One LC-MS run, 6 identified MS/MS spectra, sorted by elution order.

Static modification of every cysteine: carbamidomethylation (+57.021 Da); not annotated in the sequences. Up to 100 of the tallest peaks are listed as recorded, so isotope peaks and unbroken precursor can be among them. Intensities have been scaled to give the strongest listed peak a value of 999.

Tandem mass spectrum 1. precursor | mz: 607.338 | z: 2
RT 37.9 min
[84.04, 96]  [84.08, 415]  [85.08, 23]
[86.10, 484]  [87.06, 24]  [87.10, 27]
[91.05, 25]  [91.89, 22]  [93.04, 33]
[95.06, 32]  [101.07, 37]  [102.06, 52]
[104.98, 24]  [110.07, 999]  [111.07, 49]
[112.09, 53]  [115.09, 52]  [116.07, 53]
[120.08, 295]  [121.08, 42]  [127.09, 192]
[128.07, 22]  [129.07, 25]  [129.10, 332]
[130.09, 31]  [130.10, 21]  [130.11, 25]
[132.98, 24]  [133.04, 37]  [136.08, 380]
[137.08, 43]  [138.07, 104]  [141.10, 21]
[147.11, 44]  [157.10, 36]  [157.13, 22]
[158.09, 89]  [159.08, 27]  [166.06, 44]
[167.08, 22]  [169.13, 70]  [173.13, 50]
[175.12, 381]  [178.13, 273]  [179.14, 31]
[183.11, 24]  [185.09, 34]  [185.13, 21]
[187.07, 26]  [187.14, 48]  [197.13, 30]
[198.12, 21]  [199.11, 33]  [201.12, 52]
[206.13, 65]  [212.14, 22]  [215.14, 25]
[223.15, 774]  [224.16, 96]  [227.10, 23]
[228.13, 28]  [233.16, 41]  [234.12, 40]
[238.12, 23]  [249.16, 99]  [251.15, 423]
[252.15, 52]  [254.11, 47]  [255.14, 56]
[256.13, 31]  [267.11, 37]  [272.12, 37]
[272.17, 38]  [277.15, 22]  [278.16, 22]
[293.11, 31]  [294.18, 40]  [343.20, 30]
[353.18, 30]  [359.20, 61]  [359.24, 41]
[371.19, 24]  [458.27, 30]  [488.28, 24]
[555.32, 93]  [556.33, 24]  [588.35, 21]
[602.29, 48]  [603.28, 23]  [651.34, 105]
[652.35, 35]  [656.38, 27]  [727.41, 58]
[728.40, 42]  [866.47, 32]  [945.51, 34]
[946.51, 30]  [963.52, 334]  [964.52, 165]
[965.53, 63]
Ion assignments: 175.12 is y1 +R; 359.24 is y3 +AL; 866.47 is y8; 963.52 is y9 +P; 251.15 is b2 +HL; 158.09 is y1-NH3; 945.51 is y9-H2O; 223.15 is a2; 157.10 is internal PS-CO; 157.13 is internal AL-CO; 159.08 is internal SA; 167.08 is internal PS-H2O; 185.09 is internal PS; 185.13 is internal AL; 254.11 is internal PSS-H2O; 272.12 is internal PSS; 371.19 is internal PSSV; 86.10 is imm(L/I); 110.07 is imm(H); 112.09 is imm(R-NH3); 120.08 is imm(F); 87.10 is imm(L/I) M+1; 111.07 is imm(H) M+1; 121.08 is imm(F) M+1; 224.16 is a2 M+1; 252.15 is b2 M+1; 964.52 is y9 M+1; 965.53 is y9 M+2
Interpretation: HLPSSVFSALR (confident)
Modifications: none
Monoisotopic mass: 1212.6615 Da

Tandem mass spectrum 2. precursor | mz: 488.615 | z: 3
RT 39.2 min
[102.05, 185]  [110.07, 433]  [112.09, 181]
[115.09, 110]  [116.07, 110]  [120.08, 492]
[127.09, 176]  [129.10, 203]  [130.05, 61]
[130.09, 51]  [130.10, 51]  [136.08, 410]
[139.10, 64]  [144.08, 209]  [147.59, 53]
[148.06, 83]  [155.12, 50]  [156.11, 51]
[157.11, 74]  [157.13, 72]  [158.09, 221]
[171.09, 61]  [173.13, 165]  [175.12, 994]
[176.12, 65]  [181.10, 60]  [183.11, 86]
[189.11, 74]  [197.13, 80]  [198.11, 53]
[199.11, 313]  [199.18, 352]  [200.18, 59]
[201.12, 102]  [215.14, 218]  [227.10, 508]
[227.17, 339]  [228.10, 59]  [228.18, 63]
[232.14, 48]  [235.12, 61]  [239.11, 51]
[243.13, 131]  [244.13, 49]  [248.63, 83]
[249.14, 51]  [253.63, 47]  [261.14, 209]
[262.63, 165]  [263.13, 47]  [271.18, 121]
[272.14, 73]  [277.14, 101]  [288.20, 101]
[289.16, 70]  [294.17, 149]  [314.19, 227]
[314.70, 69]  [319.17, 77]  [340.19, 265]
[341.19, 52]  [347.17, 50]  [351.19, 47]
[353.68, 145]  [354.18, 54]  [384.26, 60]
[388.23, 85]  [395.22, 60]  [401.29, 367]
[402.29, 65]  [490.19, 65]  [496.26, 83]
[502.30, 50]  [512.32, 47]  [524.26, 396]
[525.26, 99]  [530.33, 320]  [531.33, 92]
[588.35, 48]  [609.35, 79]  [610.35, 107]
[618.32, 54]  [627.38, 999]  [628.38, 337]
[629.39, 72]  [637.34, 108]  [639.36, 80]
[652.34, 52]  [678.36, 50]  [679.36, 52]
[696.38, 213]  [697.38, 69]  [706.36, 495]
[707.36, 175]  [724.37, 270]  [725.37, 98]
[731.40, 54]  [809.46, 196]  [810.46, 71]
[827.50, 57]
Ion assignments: 175.12 is y1 +R; 288.20 is y2 +L; 401.29 is y3 +L; 530.33 is y4 +E; 627.38 is y5 +P; 314.19 is y5^2; 827.50 is y7 +SI; 294.17 is b2 +RH; 147.59 is b2^2; 395.22 is b3 +T; 198.11 is b3^2; 524.26 is b4 +E; 262.63 is b4^2; 637.34 is b5 +L; 319.17 is b5^2; 724.37 is b6 +S; 157.11 is y1-H2O; 158.09 is y1-NH3; 271.18 is y2-NH3; 384.26 is y3-NH3; 512.32 is y4-H2O; 610.35 is y5-NH3; 277.14 is b2-NH3; 189.11 is b3-H2O^2; 253.63 is b4-H2O^2; 706.36 is b6-H2O; 353.68 is b6-H2O^2; 354.18 is b6-NH3^2; 496.26 is a4; 609.35 is a5; 696.38 is a6; 173.13 is internal LS-CO; 183.11 is internal LS-H2O; 199.11 is internal PE-CO; 199.18 is internal LL-CO; 201.12 is internal LS; 215.14 is internal EL-CO; 227.10 is internal PE; 227.17 is internal LL; 239.11 is internal HT; 243.13 is internal EL; 340.19 is internal IPE; 102.05 is imm(E); 110.07 is imm(H); 112.09 is imm(R-NH3); 176.12 is y1 M+1; 200.18 is internal LL-CO M+1; 228.10 is internal PE M+1; 228.18 is internal LL M+1; 263.13 is b4^2 M+1; 314.70 is y5^2 M+1; 341.19 is internal IPE M+1; 402.29 is y3 M+1; 525.26 is b4 M+1; 531.33 is y4 M+1; 628.38 is y5 M+1; 629.39 is y5 M+2; 697.38 is a6 M+1; 707.36 is b6-H2O M+1; 725.37 is b6 M+1
Interpretation: RHTELSIPELLR (confident)
Modifications: none
Monoisotopic mass: 1462.8256 Da

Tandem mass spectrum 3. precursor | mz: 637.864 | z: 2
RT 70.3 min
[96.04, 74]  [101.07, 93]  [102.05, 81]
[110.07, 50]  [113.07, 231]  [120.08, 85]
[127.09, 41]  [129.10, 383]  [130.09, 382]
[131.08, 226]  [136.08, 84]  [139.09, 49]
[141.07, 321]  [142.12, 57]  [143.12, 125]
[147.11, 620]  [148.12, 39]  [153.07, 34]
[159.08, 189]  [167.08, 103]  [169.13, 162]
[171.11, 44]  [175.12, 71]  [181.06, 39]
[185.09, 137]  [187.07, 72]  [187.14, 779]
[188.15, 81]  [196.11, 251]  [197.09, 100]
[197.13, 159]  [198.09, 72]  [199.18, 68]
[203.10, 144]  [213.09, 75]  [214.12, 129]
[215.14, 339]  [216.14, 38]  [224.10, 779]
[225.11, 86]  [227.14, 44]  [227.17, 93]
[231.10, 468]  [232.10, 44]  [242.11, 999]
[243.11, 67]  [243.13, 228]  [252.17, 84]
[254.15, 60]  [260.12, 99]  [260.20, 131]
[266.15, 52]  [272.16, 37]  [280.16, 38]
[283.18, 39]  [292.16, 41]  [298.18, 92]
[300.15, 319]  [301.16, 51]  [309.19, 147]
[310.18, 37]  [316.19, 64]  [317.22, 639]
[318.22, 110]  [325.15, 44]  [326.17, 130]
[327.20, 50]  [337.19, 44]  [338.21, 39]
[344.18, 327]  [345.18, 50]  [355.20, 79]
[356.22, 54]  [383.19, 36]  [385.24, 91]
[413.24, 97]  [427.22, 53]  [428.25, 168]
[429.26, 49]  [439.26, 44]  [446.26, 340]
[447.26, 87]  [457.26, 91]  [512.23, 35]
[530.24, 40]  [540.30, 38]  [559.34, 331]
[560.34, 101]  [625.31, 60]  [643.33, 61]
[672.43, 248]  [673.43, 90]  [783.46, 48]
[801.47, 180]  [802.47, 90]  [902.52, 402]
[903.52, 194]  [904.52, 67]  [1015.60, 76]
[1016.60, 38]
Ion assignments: 147.11 is y1 +K; 260.20 is y2 +L; 317.22 is y3 +G; 446.26 is y4 +E; 559.34 is y5 +L; 672.43 is y6 +I; 801.47 is y7 +E; 902.52 is y8 +T; 1015.60 is y9 +L; 159.08 is b2 +GT; 260.12 is b3 +T; 129.10 is y1-H2O; 130.09 is y1-NH3; 428.25 is y4-H2O; 783.46 is y7-H2O; 141.07 is b2-H2O; 242.11 is b3-H2O; 355.20 is b4-H2O; 131.08 is a2; 298.18 is internal TTL-H2O; 300.15 is internal LEG; 316.19 is internal TTL; 326.17 is internal LTE-H2O; 344.18 is internal LTE; 413.24 is internal ILEG; 457.26 is internal LTEI; 102.05 is imm(E); 148.12 is y1 M+1; 243.11 is b3-H2O M+1; 301.16 is internal LEG M+1; 318.22 is y3 M+1; 447.26 is y4 M+1; 560.34 is y5 M+1; 673.43 is y6 M+1; 802.47 is y7 M+1; 903.52 is y8 M+1; 904.52 is y8 M+2; 1016.60 is y9 M+1
Interpretation: GTTLTEILEGLK (confident)
Modifications: none
Monoisotopic mass: 1273.7129 Da

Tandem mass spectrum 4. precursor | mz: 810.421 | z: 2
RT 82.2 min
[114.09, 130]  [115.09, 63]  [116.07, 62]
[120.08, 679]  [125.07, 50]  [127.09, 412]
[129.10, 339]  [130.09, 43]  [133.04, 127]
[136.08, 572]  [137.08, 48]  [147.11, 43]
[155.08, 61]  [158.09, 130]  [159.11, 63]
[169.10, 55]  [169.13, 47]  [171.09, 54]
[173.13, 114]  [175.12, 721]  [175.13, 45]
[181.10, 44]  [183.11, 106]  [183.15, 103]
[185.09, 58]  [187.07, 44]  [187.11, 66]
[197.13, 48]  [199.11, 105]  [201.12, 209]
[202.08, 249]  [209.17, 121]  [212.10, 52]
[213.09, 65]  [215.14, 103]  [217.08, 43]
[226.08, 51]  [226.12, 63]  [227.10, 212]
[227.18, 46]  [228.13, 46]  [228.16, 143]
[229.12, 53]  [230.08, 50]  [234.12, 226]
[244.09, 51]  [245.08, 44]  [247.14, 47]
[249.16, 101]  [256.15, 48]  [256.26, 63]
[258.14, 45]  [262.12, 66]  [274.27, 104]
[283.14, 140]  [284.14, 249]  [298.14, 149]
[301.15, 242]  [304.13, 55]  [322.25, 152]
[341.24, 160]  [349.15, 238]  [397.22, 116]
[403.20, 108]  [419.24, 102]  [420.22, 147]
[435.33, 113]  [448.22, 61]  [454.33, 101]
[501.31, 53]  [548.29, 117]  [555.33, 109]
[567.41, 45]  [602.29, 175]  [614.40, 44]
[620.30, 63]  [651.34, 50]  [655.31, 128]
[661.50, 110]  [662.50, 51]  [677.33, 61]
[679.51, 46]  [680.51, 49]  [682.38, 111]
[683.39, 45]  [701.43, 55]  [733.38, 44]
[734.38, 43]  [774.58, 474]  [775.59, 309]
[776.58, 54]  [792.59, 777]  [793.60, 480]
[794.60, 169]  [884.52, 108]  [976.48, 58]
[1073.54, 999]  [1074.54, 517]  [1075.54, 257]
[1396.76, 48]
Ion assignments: 175.12 is y1 +R; 419.24 is y3 +IM; 548.29 is y4 +E; 677.33 is y5 +E; 976.48 is y7 +WI; 1073.54 is y8 +P; 187.11 is b2 +VS; 301.15 is b3 +N; 448.22 is b4 +F; 158.09 is y1-NH3; 651.34 is y10-H2O^2; 169.10 is b2-H2O; 283.14 is b3-H2O; 159.11 is a2; 420.22 is a4; 349.15 is internal SNF; 397.22 is internal PWI; 655.31 is internal PWIEE; 120.08 is imm(F); 1074.54 is y8 M+1; 1075.54 is y8 M+2
Interpretation: VSNFVPWIEEIMR (fairly confident)
Modifications: none
Monoisotopic mass: 1618.8177 Da

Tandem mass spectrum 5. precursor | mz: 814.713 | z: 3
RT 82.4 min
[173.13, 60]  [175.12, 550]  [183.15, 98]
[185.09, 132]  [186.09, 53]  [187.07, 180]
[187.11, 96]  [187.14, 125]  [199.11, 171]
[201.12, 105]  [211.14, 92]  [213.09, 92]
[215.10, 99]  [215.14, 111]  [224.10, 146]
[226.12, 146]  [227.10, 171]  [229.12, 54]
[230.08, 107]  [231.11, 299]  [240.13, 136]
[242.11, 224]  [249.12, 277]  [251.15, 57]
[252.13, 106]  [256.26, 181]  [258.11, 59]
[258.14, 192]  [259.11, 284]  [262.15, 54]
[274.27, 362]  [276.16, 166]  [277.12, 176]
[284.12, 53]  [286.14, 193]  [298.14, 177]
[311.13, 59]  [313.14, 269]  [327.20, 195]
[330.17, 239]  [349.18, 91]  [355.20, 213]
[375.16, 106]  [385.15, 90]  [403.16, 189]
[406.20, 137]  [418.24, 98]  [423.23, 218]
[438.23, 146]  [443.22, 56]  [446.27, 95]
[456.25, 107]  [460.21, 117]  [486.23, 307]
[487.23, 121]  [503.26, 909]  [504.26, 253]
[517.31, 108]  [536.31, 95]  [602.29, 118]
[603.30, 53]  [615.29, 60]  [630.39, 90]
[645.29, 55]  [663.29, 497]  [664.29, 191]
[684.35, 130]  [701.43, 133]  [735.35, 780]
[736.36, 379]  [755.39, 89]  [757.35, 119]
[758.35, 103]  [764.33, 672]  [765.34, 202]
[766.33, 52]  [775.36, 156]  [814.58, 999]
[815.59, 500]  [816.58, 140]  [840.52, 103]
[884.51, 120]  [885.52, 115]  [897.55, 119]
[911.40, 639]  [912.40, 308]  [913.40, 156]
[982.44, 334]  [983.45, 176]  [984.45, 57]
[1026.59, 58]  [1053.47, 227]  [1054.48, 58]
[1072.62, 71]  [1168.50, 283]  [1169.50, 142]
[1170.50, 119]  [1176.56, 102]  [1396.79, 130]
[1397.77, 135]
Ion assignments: 175.12 is y1 +R; 262.15 is y2 +S; 349.18 is y3 +S; 406.20 is y4 +G; 503.26 is y5 +P; 252.13 is y5^2; 663.29 is y6 +C; 764.33 is y7 +T; 911.40 is y8 +F; 982.44 is y9 +A; 1053.47 is y10 +A; 1168.50 is y11 +D; 277.12 is b2 +EF; 775.36 is b8; 486.23 is y5-NH3; 259.11 is b2-H2O; 403.16 is b4-H2O; 757.35 is b8-H2O; 249.12 is a2; 185.09 is internal SP; 187.07 is internal DA; 187.11 is internal VD-CO; 187.14 is internal IT-CO; 201.12 is internal LD-CO; 215.10 is internal VD; 215.14 is internal IT; 224.10 is internal GSP-H2O; 229.12 is internal LD; 240.13 is internal SGI-H2O; 242.11 is internal GSP; 258.11 is internal DAA; 258.14 is internal SGI; 286.14 is internal DAV; 330.17 is internal TLD; 355.20 is internal PSGI; 456.25 is internal PSGIT; 487.23 is y5-NH3 M+1; 504.26 is y5 M+1; 664.29 is y6 M+1; 758.35 is b8-H2O M+1; 765.34 is y7 M+1; 912.40 is y8 M+1; 913.40 is y8 M+2; 983.45 is y9 M+1; 984.45 is y9 M+2; 1054.48 is y10 M+1; 1169.50 is y11 M+1; 1170.50 is y11 M+2
Interpretation: EFGSPSGITLDAVDAAFTCPGSSR (confident)
Modifications: only the fixed ones
Monoisotopic mass: 2441.1169 Da

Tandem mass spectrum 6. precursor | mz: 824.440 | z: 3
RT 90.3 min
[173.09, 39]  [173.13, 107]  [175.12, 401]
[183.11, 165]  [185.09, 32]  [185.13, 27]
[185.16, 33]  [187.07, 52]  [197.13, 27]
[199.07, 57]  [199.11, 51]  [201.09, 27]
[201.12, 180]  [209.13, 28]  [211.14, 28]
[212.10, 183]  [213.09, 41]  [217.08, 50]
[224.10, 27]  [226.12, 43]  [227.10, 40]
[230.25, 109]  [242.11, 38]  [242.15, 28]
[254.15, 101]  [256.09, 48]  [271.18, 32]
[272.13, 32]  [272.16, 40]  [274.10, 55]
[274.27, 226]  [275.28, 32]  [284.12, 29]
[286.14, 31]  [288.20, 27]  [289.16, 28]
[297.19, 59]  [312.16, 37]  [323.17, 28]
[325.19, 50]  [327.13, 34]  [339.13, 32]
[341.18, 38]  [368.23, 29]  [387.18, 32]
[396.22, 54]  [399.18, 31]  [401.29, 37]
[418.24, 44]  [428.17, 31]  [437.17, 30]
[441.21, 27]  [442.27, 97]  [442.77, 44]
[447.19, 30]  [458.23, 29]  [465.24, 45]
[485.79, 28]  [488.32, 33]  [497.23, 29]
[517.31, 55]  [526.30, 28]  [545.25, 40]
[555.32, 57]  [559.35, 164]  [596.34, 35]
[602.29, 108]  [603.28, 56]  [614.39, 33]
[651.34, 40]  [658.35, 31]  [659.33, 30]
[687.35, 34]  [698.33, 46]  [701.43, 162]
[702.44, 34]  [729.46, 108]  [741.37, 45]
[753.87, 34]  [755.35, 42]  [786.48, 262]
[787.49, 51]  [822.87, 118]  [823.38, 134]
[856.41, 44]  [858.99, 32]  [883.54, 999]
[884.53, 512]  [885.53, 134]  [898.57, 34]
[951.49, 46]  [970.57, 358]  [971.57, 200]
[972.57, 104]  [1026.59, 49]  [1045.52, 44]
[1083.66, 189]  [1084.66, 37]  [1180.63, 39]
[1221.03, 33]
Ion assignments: 175.12 is y1 +R; 288.20 is y2 +L; 401.29 is y3 +L; 488.32 is y4 +S; 559.35 is y5 +A; 729.46 is y7 +GL; 786.48 is y8 +G; 883.54 is y9 +P; 442.27 is y9^2; 970.57 is y10 +S; 485.79 is y10^2; 1083.66 is y11 +L; 201.12 is b2 +VT; 272.16 is b3 +A; 545.25 is b6 +SDA; 658.35 is b7 +L; 271.18 is y2-NH3; 183.11 is b2-H2O; 254.15 is b3-H2O; 341.18 is b4-H2O; 755.35 is b8-H2O; 856.41 is b9-H2O; 173.13 is a2; 173.09 is internal TA; 185.09 is internal SP; 185.13 is internal AL; 187.07 is internal DA; 199.07 is internal DT-H2O; 212.10 is internal PGG; 217.08 is internal DT; 224.10 is internal SPG-H2O; 242.11 is internal SPG; 242.15 is internal GAL; 256.09 is internal ASD-H2O; 274.10 is internal ASD; 325.19 is internal PGGL; 396.22 is internal PGGLA; 442.77 is y9^2 M+1; 787.49 is y8 M+1; 884.53 is y9 M+1; 885.53 is y9 M+2; 971.57 is y10 M+1; 972.57 is y10 M+2; 1084.66 is y11 M+1
Interpretation: VTASDALDTLGSEGALSPGGLASLLR (confident)
Modifications: none
Monoisotopic mass: 2470.2915 Da

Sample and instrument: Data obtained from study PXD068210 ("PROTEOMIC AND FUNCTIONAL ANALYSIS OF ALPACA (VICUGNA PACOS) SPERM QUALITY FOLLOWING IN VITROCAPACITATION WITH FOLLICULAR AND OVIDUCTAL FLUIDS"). organism=Vicugna pacos. The study asks how follicular fluid and oviductal fluid from the peri-ovulatory female tract shape alpaca sperm capacitation. Pooled sperm were incubated in Fert-TALP alone or with 20% follicular or oviductal fluid, and sperm function and proteomes were compared. The fluids themselves were also profiled. The runs here are duplicate injections of pooled follicular fluid. Experimental condition: material: follicular fluid; time: preovulatory (7-9 mm follicles). Protein digestion was performed with trypsin. Mass spectrometer Q Exactive, fragmentation HCD.